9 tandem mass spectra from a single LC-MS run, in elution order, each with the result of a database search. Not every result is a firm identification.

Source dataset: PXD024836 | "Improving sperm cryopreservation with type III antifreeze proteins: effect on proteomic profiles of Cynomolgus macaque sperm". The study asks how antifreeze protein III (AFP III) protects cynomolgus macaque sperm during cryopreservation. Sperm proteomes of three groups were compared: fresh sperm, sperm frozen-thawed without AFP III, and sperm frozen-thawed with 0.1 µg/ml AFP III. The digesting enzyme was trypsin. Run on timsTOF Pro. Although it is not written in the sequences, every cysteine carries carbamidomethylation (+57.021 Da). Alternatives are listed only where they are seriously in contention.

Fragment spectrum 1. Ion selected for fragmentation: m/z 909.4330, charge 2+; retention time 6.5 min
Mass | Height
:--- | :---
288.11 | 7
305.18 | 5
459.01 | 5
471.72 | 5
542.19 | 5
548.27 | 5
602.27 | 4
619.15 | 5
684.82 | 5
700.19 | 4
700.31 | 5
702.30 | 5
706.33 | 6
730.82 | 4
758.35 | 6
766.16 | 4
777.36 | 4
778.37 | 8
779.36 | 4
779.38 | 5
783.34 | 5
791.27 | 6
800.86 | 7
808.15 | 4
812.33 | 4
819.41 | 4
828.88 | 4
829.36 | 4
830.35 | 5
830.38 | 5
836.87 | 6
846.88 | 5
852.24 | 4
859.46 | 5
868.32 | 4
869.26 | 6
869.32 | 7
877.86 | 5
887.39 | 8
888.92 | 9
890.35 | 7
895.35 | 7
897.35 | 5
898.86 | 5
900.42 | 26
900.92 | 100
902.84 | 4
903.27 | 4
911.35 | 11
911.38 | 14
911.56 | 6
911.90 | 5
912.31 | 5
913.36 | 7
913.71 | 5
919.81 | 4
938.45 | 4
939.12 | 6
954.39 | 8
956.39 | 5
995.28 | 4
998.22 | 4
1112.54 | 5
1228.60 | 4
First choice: QHYRDELVAGSQESAK - fairly confident, 90%
Peak annotations:
y3: 305.18
b9-NH3²⁺: 548.27
b5: 700.31
y7: 706.33
y8: 777.36
b14²⁺: 800.86
b6-NH3: 812.33
b6: 829.36
precursor-H2O²⁺: 900.42
precursor-NH3²⁺: 900.92
b9: 1112.54

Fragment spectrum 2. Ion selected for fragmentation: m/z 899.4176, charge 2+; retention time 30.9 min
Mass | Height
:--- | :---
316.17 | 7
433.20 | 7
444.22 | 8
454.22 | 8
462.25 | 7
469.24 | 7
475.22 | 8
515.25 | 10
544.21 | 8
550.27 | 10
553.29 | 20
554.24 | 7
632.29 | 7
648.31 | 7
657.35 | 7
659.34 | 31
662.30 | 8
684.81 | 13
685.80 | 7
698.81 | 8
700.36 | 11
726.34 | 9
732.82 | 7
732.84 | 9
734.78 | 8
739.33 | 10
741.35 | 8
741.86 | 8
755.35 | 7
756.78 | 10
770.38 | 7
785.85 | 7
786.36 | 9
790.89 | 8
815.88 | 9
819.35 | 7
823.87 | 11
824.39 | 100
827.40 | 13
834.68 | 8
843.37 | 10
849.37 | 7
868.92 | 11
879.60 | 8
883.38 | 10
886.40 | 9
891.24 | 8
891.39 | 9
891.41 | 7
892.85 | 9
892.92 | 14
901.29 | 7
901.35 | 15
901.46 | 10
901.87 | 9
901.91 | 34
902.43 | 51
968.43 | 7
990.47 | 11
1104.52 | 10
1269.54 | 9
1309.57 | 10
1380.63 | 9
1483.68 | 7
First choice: VNSLDKEEQYMQWK - tentative, 60%; alternatively anything else - tentative, 40%
Peak annotations:
y2-NH3: 316.17
y3-NH3: 444.22
b6: 657.35
y5: 755.35

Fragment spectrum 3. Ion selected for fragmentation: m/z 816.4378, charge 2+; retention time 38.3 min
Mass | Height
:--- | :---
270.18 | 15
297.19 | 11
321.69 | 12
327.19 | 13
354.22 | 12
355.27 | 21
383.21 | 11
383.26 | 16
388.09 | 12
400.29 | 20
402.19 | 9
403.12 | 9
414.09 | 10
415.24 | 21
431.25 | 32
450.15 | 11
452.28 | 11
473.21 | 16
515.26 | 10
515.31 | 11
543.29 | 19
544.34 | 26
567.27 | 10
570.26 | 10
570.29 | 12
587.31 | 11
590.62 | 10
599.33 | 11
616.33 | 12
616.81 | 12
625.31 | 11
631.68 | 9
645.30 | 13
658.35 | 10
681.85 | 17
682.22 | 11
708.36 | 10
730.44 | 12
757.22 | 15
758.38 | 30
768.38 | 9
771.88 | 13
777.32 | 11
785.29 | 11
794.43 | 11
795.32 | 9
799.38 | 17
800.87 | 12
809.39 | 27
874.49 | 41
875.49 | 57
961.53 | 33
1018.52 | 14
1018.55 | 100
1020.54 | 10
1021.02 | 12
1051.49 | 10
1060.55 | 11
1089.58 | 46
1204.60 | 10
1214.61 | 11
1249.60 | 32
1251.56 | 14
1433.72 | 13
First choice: VVALCAGSGSSVLQGVK - confident, 99%
Peak annotations:
b3: 270.18
b4: 383.26
y4: 431.25
b5: 543.29
y5: 544.34
y13-NH3²⁺: 616.81
y13²⁺: 625.31
y14²⁺: 681.85
y15-H2O²⁺: 708.36
y7: 730.44
b8: 758.38
y9: 874.49
y10: 961.53
y11: 1018.55
y12: 1089.58
y13: 1249.60
y15: 1433.72

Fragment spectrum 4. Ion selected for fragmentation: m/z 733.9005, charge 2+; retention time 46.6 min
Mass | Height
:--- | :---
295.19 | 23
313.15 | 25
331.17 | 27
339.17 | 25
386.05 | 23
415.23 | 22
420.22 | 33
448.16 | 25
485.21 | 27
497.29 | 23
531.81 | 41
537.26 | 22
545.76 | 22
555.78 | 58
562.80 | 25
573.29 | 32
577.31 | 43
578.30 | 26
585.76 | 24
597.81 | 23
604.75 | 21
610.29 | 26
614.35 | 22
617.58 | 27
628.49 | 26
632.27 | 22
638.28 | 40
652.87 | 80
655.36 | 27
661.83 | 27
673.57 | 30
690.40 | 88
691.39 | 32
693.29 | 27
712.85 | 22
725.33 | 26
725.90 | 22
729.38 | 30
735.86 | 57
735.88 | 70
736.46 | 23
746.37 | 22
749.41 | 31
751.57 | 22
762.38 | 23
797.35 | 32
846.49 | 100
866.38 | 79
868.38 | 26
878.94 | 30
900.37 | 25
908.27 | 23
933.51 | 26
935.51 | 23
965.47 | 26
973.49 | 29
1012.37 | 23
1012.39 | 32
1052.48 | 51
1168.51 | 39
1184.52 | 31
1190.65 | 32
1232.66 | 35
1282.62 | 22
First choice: YLEKSGVLDTLTK - fairly confident, 90%
Peak annotations:
y5: 577.31
y6: 690.40
y8: 846.49
y9: 933.51
y11: 1190.65

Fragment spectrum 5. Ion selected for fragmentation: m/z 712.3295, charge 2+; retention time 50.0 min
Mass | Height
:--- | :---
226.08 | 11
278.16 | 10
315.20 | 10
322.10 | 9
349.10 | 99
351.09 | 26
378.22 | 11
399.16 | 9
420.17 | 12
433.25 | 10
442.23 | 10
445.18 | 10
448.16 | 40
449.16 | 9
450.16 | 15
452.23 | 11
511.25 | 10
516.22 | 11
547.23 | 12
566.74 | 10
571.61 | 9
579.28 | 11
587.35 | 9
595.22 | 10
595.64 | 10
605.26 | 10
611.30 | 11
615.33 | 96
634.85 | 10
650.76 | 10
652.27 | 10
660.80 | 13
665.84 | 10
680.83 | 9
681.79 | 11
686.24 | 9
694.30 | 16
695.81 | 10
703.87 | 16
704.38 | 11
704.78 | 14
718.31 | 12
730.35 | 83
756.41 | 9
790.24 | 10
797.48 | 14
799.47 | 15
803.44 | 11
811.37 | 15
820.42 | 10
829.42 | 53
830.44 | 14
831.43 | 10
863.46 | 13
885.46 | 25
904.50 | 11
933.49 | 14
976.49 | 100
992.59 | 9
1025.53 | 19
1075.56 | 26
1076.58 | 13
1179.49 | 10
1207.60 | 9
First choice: CGMVFVDPEELK - fairly confident, 90%
Peak annotations:
b3: 349.10
a4: 420.17
b4: 448.16
y5: 615.33
b6: 694.30
y6: 730.35
y7: 829.42
y8: 976.49
y9: 1075.56

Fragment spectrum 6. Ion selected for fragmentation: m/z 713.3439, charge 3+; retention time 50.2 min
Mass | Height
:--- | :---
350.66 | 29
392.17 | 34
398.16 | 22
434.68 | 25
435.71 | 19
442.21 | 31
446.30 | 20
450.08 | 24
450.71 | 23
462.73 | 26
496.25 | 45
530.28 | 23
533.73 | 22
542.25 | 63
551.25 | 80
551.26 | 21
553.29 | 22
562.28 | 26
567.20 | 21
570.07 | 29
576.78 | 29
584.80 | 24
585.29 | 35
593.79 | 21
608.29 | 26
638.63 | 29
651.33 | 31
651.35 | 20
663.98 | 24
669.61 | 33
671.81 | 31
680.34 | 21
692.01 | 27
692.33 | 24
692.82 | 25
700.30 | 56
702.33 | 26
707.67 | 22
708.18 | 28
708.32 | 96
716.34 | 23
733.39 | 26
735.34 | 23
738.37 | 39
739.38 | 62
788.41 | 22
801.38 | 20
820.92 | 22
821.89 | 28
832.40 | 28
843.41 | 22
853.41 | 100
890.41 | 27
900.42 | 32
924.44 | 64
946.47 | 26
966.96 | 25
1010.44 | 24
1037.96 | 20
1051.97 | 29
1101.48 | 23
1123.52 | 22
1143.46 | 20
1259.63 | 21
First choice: (pyro)-QHLSNHVTNSLADLEAFMK - fairly confident, 90%
Peak annotations:
b6²⁺: 350.66
b8-NH3²⁺: 442.21
b8²⁺: 450.71
y8²⁺: 462.73
y4: 496.25
b10-H2O²⁺: 542.25
b10²⁺: 551.26
y5-NH3: 608.29
b13-NH3²⁺: 692.33
b6: 700.30
precursor-NH3³⁺: 707.67
y6: 738.37
y14²⁺: 788.41
b15²⁺: 821.89
y7: 853.41
b8: 900.42
y8: 924.44
b10: 1101.48

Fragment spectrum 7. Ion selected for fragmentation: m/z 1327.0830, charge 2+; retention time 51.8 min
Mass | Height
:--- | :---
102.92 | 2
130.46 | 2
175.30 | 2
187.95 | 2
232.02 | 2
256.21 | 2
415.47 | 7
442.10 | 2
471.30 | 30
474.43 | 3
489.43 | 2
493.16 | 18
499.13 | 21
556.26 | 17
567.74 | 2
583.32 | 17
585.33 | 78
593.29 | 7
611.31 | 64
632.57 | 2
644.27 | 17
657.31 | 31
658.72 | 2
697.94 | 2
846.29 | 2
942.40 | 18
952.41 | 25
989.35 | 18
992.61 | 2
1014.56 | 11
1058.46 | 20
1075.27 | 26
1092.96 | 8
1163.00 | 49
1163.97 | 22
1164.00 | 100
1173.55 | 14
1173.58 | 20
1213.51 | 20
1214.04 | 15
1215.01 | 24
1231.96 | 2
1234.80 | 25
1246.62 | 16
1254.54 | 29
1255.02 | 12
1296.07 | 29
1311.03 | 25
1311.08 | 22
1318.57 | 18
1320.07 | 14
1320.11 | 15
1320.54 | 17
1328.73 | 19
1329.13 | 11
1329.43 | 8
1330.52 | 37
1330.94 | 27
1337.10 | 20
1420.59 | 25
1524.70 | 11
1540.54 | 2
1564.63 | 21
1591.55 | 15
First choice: NLTPNAPNM(ox)CGMYCSDLLNPNLK - fairly confident, 90%
Peak annotations:
y4: 471.30
y5: 585.33
b6-H2O: 593.29
b6: 611.31
b9-NH3: 952.41
y20²⁺: 1163.00
y10: 1173.58
y21²⁺: 1213.51
precursor-NH3²⁺: 1318.57
y13: 1524.70

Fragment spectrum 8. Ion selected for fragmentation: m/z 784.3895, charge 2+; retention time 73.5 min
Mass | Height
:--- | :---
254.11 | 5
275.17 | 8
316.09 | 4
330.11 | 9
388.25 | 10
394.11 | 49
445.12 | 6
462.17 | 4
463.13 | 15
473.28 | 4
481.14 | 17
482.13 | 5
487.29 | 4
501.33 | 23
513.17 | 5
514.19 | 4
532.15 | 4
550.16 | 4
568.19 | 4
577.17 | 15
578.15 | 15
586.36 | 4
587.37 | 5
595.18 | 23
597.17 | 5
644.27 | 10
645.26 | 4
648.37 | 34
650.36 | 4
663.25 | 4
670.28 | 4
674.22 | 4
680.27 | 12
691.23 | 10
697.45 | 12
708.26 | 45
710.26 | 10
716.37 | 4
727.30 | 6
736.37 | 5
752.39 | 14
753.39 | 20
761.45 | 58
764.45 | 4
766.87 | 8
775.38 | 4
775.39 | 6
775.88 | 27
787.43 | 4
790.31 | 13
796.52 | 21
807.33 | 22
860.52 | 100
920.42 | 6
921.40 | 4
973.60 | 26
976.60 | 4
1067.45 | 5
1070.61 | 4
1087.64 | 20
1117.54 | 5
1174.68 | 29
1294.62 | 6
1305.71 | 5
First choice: M(ox)DMSNIVLM(ox)LIQK - fairly confident, 95%
Peak annotations:
y2: 275.17
b3-CH4SO: 330.11
y3: 388.25
b3: 394.11
b4-H2O: 463.13
b4: 481.14
int LM(ox)LI: 487.29
y4: 501.33
b5-H2O: 577.17
b5-NH3: 578.15
b5: 595.18
b6-CH4SO: 644.27
y5: 648.37
b6-NH3: 691.23
y6-CH4SO: 697.45
b6: 708.26
precursor-CH4SO²⁺: 752.39
y6: 761.45
precursor-H2O²⁺: 775.39
precursor-NH3²⁺: 775.88
b7-NH3: 790.31
y7-CH4SO: 796.52
b7: 807.33
y7: 860.52
b8: 920.42
y8: 973.60
b9: 1067.45
y9-NH3: 1070.61
y9: 1087.64
y10: 1174.68
y11: 1305.71

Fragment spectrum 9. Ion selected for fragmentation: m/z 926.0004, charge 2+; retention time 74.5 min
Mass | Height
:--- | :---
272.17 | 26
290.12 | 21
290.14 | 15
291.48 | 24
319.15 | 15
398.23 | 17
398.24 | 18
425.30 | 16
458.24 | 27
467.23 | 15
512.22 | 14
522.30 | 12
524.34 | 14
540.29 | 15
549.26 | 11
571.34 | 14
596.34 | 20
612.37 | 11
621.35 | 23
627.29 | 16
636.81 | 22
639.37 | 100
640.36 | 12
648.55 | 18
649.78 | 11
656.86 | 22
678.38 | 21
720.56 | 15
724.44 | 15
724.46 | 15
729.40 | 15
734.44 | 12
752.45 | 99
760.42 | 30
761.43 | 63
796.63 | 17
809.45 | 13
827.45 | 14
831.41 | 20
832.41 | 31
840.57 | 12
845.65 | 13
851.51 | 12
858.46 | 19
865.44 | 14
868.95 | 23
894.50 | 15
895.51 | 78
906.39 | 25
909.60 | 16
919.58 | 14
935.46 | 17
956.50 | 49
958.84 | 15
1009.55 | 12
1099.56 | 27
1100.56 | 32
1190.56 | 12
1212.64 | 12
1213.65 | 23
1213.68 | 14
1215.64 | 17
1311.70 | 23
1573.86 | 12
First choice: TLDPLVIGM(ox)PQVLWPR - confident, 99%
Peak annotations:
y2: 272.17
y3: 458.24
b5-H2O: 522.30
b5: 540.29
y4: 571.34
b6-H2O: 621.35
b6: 639.37
b7-H2O: 734.44
b7: 752.45
y13²⁺: 761.43
y7: 895.51
b9: 956.50
y9: 1099.56
y9+i: 1100.56
y10: 1212.64
y11: 1311.70